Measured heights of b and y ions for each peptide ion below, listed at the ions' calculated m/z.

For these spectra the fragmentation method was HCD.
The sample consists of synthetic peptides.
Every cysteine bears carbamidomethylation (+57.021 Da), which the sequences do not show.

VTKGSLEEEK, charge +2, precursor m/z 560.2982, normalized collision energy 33
147.113 -> I=15 "y1"
201.123 -> I=16 "b2"
276.155 -> I=18 "y2"
405.198 -> I=7 "y3"
460.240 -> I=49 "y8(2+)"
510.764 -> I=38 "y9(2+)"
647.325 -> I=6 "y5"
734.357 -> I=31 "y6"
791.378 -> I=100 "y7"
919.473 -> I=46 "y8"
1020.521 -> I=16 "y9"

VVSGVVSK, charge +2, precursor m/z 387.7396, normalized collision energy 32
147.113 -> I=9 "y1"
199.144 -> I=22 "b2"
234.145 -> I=54 "y2"
286.176 -> I=3 "b3"
333.213 -> I=35 "y3"
343.198 -> I=22 "b4"
432.282 -> I=4 "y4"
442.266 -> I=2 "b5"
489.303 -> I=11 "y5"
576.335 -> I=100 "y6"
675.404 -> I=21 "y7"

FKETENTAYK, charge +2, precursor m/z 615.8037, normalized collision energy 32
147.113 -> I=18 "y1"
276.171 -> I=25 "b2"
310.176 -> I=18 "y2"
381.213 -> I=9 "y3"
405.213 -> I=22 "b3"
482.261 -> I=6 "y4"
542.269 -> I=38 "y9(2+)"
596.304 -> I=11 "y5"
725.346 -> I=8 "y6"
826.394 -> I=52 "y7"
921.431 -> I=6 "b8"
955.437 -> I=100 "y8"
1083.532 -> I=5 "y9"

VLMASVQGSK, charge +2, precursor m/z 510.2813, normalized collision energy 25
147.113 -> I=2 "y1"
213.160 -> I=49 "b2"
291.166 -> I=3 "y3"
344.200 -> I=6 "b3"
404.205 -> I=15 "y8(2+)"
415.237 -> I=3 "b4"
419.225 -> I=3 "y4"
460.747 -> I=5 "y9(2+)"
518.293 -> I=4 "y5"
605.325 -> I=18 "y6"
676.362 -> I=35 "y7"
807.403 -> I=100 "y8"
920.487 -> I=10 "y9"

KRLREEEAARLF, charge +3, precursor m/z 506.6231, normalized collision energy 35
166.086 -> I=38 "y1"
277.698 -> I=11 "b4(2+)"
279.170 -> I=11 "y2"
285.203 -> I=3 "b2"
342.219 -> I=10 "b5(2+)"
398.287 -> I=1 "b3"
406.741 -> I=15 "b6(2+)"
435.271 -> I=5 "y3"
471.262 -> I=16 "b7(2+)"
506.309 -> I=100 "y4"
542.299 -> I=14 "b9(2+)"
560.791 -> I=3 "y9(2+)"
577.346 -> I=33 "y5"
617.333 -> I=30 "y10(2+)"
620.349 -> I=2 "b10(2+)"
706.388 -> I=19 "y6"
835.431 -> I=6 "y7"
964.473 -> I=4 "y8"